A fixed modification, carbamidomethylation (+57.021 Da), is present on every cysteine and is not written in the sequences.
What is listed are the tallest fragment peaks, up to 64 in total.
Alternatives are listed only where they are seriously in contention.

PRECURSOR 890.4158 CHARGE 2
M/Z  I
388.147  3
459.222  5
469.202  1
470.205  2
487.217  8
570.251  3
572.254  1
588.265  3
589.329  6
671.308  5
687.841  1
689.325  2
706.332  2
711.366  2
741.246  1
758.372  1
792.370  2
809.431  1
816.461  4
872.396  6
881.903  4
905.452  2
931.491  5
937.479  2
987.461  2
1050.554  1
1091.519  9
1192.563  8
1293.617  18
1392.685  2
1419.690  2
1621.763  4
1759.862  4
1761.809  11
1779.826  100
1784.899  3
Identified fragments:
589.329: y5
816.461: y7 +NI
931.491: y8 +D
1091.519: y9 +C
1192.563: y10 +T
1293.617: y11 +T
1392.685: y12 +V
1621.763: y14 +ND
388.147: b4
487.217: b5 +V
588.265: b6 +T
687.841: y12-H2O^2
469.202: b5-H2O
570.251: b6-H2O
671.308: b7-H2O
459.222: a5
881.903: precursor-NH3^2
1779.826: precursor
Interpretation: GTNDVTTCDNIETALR
Chance of being right: 0.99
PTMs: only the fixed ones
Theoretical neutral mass: 1778.8105 Da
Share of listed intensity explained: 79%
Measured neutral mass: 1778.817 Da
Termini: one end was not made by the enzyme
Residues whose order the peaks leave open: G1-T2, N3-D4, N10-I11, E12-R16

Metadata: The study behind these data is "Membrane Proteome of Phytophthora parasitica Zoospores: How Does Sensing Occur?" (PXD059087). The sample was prepared from Phytophthora nicotianae. Conditions of this sample: material: zoospore flagella membrane fraction; time: zoospore stage; medium: V8 liquid medium, then 2% water agar for 7 days, zoospores released in water; extract: membrane-enriched (Mem-PER), SDS-PAGE gel band in-gel tryptic digest. The digest was prepared with trypsin. Instrument used: timsTOF Pro.